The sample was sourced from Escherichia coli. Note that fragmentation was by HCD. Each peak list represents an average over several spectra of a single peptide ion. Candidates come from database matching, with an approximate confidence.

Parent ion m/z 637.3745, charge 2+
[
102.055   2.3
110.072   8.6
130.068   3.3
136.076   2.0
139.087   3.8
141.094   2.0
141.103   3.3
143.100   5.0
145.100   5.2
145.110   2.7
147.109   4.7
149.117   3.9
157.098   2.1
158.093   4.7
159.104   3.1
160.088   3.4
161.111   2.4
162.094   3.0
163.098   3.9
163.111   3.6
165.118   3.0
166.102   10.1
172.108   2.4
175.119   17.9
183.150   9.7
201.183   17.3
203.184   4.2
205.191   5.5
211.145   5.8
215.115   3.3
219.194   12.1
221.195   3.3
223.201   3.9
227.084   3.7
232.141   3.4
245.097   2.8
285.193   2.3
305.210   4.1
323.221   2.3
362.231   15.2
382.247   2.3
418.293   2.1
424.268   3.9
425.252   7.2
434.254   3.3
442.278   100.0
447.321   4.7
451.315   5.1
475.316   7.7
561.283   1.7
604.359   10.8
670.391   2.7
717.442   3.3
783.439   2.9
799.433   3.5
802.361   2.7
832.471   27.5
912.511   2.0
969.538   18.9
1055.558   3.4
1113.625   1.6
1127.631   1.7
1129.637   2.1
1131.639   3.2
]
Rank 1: [iTRAQ8plex]-GIEIDPIGR
Reliability: high, 99%
Modified residues: an iTRAQ 8-plex tag on the N-terminus | Chemical formula: C49[13C]7H96N15[15N]O17 | Share of listed intensity explained: 56% | Backbone bonds with an ion: 7 of 8 | Protein match: HTH-type transcriptional regulatory protein TyrR (tyrR, P07604) | Location: 30-38 | Order not fixed by the main ion series: P6-I7
Interpreted peaks:
[
102.055   2.3 immonium E
110.072   8.6 ?
130.068   3.3 ?
136.076   2.0 ?
139.087   3.8 ?
141.094   2.0 ?
141.103   3.3 ?
143.100   5.0 ?
145.100   5.2 ?
145.110   2.7 ?
147.109   4.7 ?
149.117   3.9 ?
157.098   2.1 ?
158.093   4.7 y1-NH3
159.104   3.1 ?
160.088   3.4 ?
161.111   2.4 ?
162.094   3.0 ?
163.098   3.9 ?
163.111   3.6 ?
165.118   3.0 ?
166.102   10.1 ?
172.108   2.4 ?
175.119   17.9 y1
183.150   9.7 internal PI-CO
201.183   17.3 ?
203.184   4.2 ?
205.191   5.5 ?
211.145   5.8 internal PI
215.115   3.3 y2-NH3
219.194   12.1 ?
221.195   3.3 ?
223.201   3.9 ?
227.084   3.7 ?
232.141   3.4 y2
245.097   2.8 ?
285.193   2.3 ?
305.210   4.1 intact tag
323.221   2.3 ?
362.231   15.2 b1
382.247   2.3 ?
418.293   2.1 ?
424.268   3.9 y4-H2O
425.252   7.2 y4-NH3
434.254   3.3 ?
442.278   100.0 y4
447.321   4.7 a2
451.315   5.1 ?
475.316   7.7 b2
561.283   1.7 ?
604.359   10.8 b3
670.391   2.7 y6
717.442   3.3 b4
783.439   2.9 ?
799.433   3.5 y7
802.361   2.7 ?
832.471   27.5 b5
912.511   2.0 y8
969.538   18.9 ?
1055.558   3.4 ?
1113.625   1.6 ?
1127.631   1.7 ?
1129.637   2.1 ?
1131.639   3.2 ?
]